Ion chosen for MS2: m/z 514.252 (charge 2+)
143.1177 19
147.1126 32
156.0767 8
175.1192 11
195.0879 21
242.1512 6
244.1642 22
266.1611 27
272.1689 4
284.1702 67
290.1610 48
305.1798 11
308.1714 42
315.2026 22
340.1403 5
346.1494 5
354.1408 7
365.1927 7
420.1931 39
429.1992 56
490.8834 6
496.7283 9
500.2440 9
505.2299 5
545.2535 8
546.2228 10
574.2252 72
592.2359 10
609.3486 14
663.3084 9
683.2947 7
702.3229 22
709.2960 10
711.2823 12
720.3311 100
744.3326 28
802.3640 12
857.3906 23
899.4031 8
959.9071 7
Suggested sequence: GIHGYTDHK - very high, 99%
Modifications: none
Theoretical neutral mass: 1026.4883 Da
Backbone bonds with an ion: 6 of 8
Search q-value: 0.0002
Order taken from the database: G1-I2, T6-D7
Peaks accounted for:
143.1177 19 a2
147.1126 32 y1
156.0767 8 ?
175.1192 11 ?
195.0879 21 internal HG
242.1512 6 ?
244.1642 22 ?
266.1611 27 y2-H2O
272.1689 4 ?
284.1702 67 y2
290.1610 48 b3-H2O
305.1798 11 ?
308.1714 42 b3
315.2026 22 ?
340.1403 5 ?
346.1494 5 ?
354.1408 7 internal TDH
365.1927 7 b4
420.1931 39 y7-H2O^2
429.1992 56 y7^2
490.8834 6 ?
496.7283 9 ?
500.2440 9 y4
505.2299 5 ?
545.2535 8 ?
546.2228 10 ?
574.2252 72 ?
592.2359 10 ?
609.3486 14 ?
663.3084 9 y5
683.2947 7 ?
702.3229 22 y6-H2O
709.2960 10 ?
711.2823 12 ?
720.3311 100 y6
744.3326 28 b7
802.3640 12 ?
857.3906 23 y7
899.4031 8 ?
959.9071 7 ?

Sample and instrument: This one is from Arabidopsis thaliana. Protease used: trypsin.